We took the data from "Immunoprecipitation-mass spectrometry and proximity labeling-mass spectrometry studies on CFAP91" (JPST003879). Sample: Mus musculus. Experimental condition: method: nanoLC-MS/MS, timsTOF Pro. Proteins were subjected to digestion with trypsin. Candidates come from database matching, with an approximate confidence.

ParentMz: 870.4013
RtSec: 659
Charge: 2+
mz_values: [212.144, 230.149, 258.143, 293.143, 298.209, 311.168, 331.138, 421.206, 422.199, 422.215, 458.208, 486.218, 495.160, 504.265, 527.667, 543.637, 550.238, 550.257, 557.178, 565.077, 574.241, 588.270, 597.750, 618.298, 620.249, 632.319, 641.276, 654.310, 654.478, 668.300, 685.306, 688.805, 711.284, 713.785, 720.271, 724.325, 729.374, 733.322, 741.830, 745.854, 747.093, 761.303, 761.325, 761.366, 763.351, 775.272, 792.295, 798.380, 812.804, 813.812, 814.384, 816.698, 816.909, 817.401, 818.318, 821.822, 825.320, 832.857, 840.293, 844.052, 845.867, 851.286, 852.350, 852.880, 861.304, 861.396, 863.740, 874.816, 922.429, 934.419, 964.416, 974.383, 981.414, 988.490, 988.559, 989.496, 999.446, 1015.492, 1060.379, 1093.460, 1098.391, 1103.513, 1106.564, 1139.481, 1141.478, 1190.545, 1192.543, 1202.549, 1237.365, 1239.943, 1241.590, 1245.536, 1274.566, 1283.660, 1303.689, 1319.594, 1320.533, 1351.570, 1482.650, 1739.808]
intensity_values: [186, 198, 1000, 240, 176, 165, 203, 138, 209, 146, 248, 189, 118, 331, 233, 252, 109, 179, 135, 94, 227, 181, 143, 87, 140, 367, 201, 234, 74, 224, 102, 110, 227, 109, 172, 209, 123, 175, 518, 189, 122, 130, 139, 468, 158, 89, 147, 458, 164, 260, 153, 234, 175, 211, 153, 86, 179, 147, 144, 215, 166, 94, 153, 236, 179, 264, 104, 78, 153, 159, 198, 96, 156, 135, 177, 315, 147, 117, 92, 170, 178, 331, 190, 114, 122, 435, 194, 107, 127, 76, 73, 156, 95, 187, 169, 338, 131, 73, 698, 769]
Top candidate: (cam)-SLYESDNLEQDLEK
Confidence: weak, 55%
Close rivals: none
Observed mass: 1738.788 Da
Labelled peaks: 258.143 = b2 | 1482.650 = y12 | 741.830 = y12^2 | 761.366 = y6 | 798.380 = y13^2 | 1190.545 = y10 | 632.319 = y5 | 1319.594 = y11 | 1103.513 = y9 | 504.265 = y4 | 861.396 = precursor-18^2 | 230.149 = a2 | 486.218 = LEQD internal | 550.257 = b4 | 733.322 = y12-17^2 | 421.206 = b3 | 988.490 = y8 | 1351.570 = b11